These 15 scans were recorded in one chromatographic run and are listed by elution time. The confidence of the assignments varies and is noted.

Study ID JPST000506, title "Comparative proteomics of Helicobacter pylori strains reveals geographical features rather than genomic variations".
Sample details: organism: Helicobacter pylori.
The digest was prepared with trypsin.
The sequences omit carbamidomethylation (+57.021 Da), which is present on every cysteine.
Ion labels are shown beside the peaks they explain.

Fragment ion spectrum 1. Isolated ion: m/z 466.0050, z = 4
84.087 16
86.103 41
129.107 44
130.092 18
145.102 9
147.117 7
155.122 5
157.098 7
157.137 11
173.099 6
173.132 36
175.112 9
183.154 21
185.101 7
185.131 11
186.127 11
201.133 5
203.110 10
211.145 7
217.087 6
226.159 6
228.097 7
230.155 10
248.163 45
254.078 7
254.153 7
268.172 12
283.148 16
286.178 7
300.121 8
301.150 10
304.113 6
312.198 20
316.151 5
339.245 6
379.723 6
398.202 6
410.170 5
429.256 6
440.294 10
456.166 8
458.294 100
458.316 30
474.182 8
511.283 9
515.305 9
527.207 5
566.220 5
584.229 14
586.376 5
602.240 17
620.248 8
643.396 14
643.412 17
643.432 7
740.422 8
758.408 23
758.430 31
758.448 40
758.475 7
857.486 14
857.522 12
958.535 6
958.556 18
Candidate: no reliable match

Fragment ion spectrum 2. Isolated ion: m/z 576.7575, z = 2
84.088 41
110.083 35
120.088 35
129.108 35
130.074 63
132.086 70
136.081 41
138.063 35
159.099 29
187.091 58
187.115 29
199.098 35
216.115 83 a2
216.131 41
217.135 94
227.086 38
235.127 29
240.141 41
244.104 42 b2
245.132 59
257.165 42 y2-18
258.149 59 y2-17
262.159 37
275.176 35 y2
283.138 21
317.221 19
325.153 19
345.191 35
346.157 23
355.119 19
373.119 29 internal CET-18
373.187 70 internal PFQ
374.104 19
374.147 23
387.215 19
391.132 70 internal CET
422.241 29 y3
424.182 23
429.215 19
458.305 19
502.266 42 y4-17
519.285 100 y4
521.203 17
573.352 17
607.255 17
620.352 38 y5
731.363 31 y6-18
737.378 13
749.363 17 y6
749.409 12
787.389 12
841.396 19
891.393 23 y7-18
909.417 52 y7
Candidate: GWCETPFQK (0.98)
Chemical formula: C52H73N13O15S | Mass error: -5.7 ppm | Intensity explained: 39% | Bond coverage: 6 of 8 | Residues whose order the peaks leave open: G1-W2, Q8-K9

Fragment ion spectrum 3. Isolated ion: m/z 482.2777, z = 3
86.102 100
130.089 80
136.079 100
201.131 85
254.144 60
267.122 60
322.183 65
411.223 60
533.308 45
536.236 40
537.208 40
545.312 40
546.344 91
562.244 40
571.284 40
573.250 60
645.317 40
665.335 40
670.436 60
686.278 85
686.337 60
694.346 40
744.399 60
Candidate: unknown

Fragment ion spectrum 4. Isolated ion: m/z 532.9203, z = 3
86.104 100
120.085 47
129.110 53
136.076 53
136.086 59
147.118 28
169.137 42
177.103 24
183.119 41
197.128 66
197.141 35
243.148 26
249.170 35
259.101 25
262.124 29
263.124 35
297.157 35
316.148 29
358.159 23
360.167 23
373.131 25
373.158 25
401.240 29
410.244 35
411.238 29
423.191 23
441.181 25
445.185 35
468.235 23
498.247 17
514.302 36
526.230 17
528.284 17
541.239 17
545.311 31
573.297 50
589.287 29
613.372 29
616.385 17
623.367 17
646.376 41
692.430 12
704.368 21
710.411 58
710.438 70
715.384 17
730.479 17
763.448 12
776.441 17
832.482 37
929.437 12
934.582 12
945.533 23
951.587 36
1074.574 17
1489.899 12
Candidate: unknown

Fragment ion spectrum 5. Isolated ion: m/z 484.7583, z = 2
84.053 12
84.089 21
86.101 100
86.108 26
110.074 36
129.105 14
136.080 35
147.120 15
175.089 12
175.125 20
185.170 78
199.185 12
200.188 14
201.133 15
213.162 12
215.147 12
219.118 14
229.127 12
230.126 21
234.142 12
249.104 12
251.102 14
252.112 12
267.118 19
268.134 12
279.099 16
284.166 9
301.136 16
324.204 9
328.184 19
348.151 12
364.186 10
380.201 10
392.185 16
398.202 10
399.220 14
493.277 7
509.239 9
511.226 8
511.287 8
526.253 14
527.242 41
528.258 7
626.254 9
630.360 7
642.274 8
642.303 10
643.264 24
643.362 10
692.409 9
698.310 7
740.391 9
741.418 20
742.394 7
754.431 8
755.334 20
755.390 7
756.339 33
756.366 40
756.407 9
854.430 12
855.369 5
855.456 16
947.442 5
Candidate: unassigned

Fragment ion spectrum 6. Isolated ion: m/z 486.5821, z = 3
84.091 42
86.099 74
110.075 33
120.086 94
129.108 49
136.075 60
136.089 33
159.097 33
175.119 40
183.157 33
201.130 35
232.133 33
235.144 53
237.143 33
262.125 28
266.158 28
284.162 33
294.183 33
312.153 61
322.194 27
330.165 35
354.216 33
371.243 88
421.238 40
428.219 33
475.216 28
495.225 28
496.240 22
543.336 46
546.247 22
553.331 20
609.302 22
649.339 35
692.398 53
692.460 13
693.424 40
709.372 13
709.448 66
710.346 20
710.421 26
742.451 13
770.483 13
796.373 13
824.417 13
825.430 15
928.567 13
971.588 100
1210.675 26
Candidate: not identified

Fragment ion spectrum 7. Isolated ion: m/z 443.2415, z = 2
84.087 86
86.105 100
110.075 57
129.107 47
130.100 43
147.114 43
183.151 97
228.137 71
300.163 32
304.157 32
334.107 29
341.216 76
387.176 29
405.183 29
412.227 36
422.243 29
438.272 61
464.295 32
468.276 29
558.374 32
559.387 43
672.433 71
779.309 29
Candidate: not identified

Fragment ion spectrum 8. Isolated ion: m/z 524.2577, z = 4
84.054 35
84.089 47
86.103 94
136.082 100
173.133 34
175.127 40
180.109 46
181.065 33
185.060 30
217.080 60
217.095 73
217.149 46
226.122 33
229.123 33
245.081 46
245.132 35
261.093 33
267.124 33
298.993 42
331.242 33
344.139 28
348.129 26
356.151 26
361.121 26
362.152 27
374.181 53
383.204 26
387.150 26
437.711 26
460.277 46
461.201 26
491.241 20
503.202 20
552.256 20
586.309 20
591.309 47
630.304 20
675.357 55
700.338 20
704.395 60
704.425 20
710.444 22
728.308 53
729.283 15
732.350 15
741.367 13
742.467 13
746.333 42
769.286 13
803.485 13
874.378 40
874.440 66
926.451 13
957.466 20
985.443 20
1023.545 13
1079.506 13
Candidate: no reliable match

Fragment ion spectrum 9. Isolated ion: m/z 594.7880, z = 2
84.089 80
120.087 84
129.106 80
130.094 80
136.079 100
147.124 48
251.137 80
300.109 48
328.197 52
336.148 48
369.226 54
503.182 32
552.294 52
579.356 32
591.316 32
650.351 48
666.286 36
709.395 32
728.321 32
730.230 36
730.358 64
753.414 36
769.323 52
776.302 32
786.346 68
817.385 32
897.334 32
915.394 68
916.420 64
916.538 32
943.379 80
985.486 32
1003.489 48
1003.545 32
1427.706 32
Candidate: none found

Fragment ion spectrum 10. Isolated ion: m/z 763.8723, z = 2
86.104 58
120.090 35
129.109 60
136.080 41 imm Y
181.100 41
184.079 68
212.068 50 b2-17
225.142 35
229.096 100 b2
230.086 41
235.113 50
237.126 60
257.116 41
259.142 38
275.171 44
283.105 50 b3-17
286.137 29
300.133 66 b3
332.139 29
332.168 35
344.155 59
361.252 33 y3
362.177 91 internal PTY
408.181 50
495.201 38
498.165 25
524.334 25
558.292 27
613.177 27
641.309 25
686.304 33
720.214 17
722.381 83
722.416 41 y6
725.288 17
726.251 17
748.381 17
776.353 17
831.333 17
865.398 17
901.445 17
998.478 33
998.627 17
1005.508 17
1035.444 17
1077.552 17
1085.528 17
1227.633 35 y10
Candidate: NNAYDNLPTYLTK (0.90)
Chemical formula: C68H103N17O23 | Mass error: -7.3 ppm | Intensity explained: 28% | Bond coverage: 4 of 12 | Residues whose order the peaks leave open: Y4-L7, P8-Y10, L11-K13

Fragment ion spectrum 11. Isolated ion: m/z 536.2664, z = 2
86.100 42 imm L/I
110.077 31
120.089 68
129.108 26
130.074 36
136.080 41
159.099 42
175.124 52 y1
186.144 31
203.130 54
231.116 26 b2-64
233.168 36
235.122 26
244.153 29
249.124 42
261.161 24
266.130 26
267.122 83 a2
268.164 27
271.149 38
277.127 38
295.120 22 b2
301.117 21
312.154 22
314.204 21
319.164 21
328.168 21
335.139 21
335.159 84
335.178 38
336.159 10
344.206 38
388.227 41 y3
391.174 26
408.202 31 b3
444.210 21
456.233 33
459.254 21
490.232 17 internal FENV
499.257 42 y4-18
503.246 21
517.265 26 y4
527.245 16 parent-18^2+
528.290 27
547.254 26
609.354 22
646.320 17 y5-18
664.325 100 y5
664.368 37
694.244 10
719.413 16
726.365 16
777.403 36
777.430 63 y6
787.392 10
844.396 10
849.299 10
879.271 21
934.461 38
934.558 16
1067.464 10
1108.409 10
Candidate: M[+15.9949]FLFENVR (0.90)
Chemical formula: C49H74N12O13S | Mass error: -3.4 ppm | Intensity explained: 30% | Bond coverage: 5 of 7 | Residues whose order the peaks leave open: M1-F2, N6-V7

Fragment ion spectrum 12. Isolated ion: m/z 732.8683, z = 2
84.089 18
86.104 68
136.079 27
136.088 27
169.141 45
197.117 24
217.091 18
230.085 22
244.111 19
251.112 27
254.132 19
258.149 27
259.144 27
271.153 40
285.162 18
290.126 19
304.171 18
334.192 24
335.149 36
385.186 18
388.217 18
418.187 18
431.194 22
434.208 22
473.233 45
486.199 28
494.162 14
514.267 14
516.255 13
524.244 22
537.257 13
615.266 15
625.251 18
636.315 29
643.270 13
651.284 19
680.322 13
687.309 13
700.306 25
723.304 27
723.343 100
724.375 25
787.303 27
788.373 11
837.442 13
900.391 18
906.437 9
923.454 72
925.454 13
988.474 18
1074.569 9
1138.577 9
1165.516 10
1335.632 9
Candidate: unidentified

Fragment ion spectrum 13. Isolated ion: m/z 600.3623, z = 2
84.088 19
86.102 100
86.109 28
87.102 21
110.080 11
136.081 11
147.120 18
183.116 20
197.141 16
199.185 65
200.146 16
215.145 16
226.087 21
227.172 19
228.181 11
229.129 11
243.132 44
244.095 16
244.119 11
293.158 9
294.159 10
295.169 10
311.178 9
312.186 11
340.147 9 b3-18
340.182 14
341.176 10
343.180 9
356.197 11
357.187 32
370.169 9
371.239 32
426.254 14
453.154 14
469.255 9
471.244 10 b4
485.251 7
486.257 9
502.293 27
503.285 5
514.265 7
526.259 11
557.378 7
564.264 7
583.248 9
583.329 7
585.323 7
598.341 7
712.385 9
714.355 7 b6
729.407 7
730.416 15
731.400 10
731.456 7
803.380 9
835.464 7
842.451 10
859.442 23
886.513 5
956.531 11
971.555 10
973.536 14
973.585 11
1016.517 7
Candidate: LDEIKDLIIK (0.60); else IIQNRSIIDK (0.15); else another sequence or form (0.25)
More than one peptide fits the precursor and some of the fragments.

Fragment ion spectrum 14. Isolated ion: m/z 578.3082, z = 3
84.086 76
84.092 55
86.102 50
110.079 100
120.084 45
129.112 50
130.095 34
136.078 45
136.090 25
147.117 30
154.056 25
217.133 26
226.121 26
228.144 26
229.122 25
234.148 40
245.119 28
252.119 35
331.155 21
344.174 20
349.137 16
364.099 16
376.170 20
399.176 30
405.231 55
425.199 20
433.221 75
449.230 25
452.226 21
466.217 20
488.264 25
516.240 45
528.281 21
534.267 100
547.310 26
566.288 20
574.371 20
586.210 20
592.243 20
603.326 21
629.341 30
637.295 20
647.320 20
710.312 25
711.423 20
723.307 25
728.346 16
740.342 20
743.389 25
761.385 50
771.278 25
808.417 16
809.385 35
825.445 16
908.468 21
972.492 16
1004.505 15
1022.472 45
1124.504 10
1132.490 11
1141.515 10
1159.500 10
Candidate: unknown

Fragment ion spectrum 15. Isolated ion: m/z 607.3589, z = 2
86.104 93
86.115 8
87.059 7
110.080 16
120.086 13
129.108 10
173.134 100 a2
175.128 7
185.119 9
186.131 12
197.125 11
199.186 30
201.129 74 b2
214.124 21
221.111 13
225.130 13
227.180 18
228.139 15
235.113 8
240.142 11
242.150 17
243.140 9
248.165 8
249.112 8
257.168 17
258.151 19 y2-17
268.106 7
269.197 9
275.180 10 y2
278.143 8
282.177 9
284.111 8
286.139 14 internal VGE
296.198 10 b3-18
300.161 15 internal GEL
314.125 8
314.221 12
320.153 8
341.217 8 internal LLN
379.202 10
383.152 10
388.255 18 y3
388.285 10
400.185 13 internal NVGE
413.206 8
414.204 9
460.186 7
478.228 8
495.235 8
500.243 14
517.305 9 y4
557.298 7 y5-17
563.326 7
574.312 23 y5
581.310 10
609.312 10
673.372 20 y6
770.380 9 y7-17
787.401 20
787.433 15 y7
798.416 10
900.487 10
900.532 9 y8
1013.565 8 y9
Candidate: SLLLNVGELQK (0.98)
Chemical formula: C54H96N14O17 | Mass error: -3.7 ppm | Intensity explained: 39% | Bond coverage: 8 of 10 | Residues whose order the peaks leave open: S1-L2, Q10-K11